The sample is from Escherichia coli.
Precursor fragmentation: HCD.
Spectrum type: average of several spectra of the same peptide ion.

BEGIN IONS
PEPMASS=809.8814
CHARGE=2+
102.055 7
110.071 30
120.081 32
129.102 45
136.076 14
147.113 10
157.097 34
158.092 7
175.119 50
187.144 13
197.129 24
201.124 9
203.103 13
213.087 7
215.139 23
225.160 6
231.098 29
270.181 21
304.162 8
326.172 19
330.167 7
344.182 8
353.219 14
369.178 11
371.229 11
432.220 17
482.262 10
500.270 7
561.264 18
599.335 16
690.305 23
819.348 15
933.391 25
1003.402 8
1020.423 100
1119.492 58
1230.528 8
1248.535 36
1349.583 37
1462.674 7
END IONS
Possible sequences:
- GVLTEVSNEEEQER (very strong, 99%)
Modified residues: none; Molecular formula: C65H107N19O29; Calculated monoisotopic mass: 1617.7482 Da; Share of listed intensity explained: 87%; From protein: Tryptophan biosynthesis protein TrpCF (trpC, P00909); Residues: 160-173
Fragment ions: imm(E) (102.055) | a2 (129.102) | b2 (157.097) | y1-NH3 (158.092) | y1 (175.119) | int. LT-CO (187.144) | int. LT-H2O (197.129) | int. TE-CO (203.103) | int. TE-H2O (213.087) | int. LT (215.139) | int. TE (231.098) | b3 (270.181) | y2 (304.162) | int. LTE-H2O (326.172) | int. TEV (330.167) | int. LTE (344.182) | b4-H2O (353.219) | b4 (371.229) | y3 (432.220) | b5-H2O (482.262) | b5 (500.270) | y4 (561.264) | b6 (599.335) | y5 (690.305) | y6 (819.348) | y7 (933.391) | y8-NH3 (1003.402) | y8 (1020.423) | y9 (1119.492) | y10-H2O (1230.528) | y10 (1248.535) | y11 (1349.583) | y12 (1462.674)